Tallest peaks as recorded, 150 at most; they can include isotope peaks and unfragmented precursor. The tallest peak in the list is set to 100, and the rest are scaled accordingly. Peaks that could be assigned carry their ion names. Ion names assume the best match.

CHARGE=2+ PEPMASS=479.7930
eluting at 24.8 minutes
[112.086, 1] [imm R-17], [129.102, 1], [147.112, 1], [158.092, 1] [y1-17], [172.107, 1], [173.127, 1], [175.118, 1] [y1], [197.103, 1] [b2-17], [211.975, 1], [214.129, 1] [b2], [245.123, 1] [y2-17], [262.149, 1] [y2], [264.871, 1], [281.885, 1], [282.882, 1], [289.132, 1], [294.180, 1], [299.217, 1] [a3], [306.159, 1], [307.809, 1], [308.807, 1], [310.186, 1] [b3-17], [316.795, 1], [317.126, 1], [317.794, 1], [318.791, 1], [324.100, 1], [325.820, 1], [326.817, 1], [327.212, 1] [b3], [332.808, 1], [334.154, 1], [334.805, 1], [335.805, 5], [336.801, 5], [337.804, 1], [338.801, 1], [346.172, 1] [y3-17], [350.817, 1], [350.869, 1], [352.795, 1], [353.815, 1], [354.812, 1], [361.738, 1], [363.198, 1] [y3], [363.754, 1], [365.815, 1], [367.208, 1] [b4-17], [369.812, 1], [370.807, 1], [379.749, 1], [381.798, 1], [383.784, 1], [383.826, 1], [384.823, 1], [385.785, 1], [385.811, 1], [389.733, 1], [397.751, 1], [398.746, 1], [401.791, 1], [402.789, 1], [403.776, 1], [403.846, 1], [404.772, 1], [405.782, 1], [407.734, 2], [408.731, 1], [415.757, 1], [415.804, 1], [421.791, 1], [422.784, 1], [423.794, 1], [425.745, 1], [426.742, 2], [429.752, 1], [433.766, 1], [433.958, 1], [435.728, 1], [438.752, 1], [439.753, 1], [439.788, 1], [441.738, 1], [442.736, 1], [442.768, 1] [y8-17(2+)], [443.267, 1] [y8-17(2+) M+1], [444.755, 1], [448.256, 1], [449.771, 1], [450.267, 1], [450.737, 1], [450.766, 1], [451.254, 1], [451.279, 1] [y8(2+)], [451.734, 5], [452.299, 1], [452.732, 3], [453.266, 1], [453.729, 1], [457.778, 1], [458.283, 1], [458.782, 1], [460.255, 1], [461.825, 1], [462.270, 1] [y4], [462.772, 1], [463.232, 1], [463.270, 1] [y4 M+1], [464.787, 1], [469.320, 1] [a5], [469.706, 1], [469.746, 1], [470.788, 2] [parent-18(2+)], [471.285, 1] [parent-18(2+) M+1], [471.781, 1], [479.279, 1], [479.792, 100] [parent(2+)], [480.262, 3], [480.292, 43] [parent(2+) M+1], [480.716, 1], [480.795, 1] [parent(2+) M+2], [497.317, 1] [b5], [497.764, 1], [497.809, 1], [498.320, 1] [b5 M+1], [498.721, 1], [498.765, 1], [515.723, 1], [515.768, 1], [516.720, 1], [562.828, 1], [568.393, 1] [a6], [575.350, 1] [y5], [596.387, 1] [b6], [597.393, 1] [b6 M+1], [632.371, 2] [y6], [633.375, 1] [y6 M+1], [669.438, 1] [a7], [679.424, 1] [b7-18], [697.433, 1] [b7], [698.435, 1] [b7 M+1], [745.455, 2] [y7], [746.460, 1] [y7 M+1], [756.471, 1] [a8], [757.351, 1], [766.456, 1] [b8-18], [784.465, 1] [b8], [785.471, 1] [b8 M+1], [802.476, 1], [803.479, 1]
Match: GRLGLVTSR (0.99)
Modifications: none | Error: -0.5 ppm | Intensity explained: 75% | From protein: Protein MON2 homolog (MON2, Q7Z3U7) | Observed mass: 957.571 Da | Order not shown by the fragments: none

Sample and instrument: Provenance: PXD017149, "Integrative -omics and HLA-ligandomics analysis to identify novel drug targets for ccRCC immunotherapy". Derived from Homo sapiens. Recorded for this sample: material: tumor tissue; clinical group: clear cell renal cell carcinoma; extract: HLA class I peptides (W6/32 immunoprecipitation). Enzyme field: none; sample not digested. MS/MS on LTQ Orbitrap, fragmentation by HCD.